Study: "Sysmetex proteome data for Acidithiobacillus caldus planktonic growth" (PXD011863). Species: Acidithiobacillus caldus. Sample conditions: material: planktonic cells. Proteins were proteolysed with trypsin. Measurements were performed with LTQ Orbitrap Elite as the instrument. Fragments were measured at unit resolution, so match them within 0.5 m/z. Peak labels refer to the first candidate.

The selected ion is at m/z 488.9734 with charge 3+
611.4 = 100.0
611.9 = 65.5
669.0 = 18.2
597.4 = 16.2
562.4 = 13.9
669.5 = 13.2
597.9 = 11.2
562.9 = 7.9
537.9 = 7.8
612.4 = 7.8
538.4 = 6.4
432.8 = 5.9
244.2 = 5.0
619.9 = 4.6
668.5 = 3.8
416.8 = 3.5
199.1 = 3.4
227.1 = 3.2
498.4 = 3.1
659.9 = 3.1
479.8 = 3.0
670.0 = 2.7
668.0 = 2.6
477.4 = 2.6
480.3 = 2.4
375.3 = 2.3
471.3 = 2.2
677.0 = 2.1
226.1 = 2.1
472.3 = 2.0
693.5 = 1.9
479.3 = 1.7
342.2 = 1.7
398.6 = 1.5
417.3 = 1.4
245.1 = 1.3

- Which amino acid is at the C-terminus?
  Lysine, K.

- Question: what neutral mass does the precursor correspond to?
  The m/z less the proton mass (1.00728), all multiplied by 3, is 1463.898 Da.

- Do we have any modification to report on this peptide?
  No.

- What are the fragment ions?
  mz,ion
244.2,y2 +PK
562.4,y9++
619.9,y10++ +D
342.2,b3 +LID
498.4,b4 +R
432.8,b7++ +PLR
537.9,b9++ +PL
611.4,b10++ +F
659.9,b11++ +P
226.1,y2-H2O
480.3,b4-H2O
199.1,a2

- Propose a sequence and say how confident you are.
  LIDRPLRPLFPK
Reliability: 0.99
Alternatives: -

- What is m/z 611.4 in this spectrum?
  For m/z 611.4, the assignment is b10++: the first 10 residues (LIDRPLRPLF), charge 2+.